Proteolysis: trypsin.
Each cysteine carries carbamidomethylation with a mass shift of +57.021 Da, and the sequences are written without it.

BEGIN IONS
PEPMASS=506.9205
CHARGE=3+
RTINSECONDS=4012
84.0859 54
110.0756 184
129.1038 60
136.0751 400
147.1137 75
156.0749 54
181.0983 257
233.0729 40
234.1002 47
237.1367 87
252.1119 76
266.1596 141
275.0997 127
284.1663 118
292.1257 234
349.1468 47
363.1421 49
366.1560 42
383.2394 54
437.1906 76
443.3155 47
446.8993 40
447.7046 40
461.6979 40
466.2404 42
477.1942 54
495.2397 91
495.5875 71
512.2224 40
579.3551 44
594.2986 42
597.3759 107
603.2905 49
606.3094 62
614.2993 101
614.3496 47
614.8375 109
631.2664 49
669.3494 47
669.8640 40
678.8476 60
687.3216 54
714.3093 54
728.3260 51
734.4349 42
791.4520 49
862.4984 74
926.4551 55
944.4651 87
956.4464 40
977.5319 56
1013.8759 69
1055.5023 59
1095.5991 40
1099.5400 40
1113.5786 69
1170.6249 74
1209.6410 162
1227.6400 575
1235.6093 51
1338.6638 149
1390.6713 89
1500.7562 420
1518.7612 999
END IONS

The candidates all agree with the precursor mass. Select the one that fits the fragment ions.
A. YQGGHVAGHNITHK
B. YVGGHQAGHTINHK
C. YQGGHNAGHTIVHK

It is C, YQGGHNAGHTIVHK. Count of matched b and y ions: 8 for A, 3 for B and 15 for C.

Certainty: secure
Assignments: 147.1137 [y1], 284.1663 [y2], 383.2394 [y3], 597.3759 [y5], 734.4349 [y6], 791.4520 [y7], 862.4984 [y8], 1113.5786 [y10], 1170.6249 [y11], 1227.6400 [y12], 292.1257 [b2], 349.1468 [b3], 461.6979 [b9++], 512.2224 [b10++], 1235.6093 [b12], 129.1038 [y1-H2O], 266.1596 [y2-H2O], 579.3551 [y5-H2O], 1095.5991 [y10-H2O], 1209.6410 [y12-H2O], 1338.6638 [y13-NH3], 669.3494 [y13-H2O++], 275.0997 [b2-NH3], 1518.7612 [p], 136.0751 [Imm-Y]